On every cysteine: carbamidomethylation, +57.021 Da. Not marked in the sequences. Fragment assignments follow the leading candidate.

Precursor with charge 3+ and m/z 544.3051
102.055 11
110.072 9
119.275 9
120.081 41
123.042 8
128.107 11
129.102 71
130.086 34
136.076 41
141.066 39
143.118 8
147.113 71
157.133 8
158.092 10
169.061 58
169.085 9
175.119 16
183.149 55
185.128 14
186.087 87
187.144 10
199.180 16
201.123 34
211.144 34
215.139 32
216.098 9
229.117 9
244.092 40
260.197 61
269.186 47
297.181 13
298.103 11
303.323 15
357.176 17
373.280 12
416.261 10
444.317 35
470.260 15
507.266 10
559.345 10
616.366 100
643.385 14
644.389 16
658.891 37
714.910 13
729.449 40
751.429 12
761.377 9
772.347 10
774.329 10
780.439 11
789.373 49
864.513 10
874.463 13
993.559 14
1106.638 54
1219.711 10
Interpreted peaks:
102.055,imm E
129.102,y1-H2O
130.086,y1-NH3
147.113,y1
157.133,int AL-CO
158.092,a2
169.061,b2-NH3
183.149,int PI-CO
185.128,int AL
186.087,b2
187.144,y3++
211.144,int PI
216.098,int NE-CO
244.092,int NE
260.197,y2
298.103,b3-NH3
357.176,int LGDA
373.280,y3
444.317,y4
559.345,y5
616.366,y6
658.891,y12++
729.449,y7
761.377,a7
772.347,b7-NH3
780.439,y14++
789.373,b7
993.559,y9
1106.638,y10
Interpretation: ANEPILELLGDALLK with a sodium ion in place of a proton (+21.982 Da); the site is not settled [90%]
Precursor neutral mass: 1629.893 Da

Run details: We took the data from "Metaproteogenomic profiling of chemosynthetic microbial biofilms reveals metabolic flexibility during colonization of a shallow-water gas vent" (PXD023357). Conditions of this sample: organism: microbial mat metagenome (Epsilon- and Gammaproteobacteria); material: filamentous microbial biofilm; setting: shallow-water marine gas vent, about 3 m depth; extract: total protein, Laemmli buffer and urea, in-gel trypsin digest; method: label-free nanoLC-MS/MS, C18, Q Exactive HF, data-dependent acquisition. Proteins were cut into peptides with trypsin.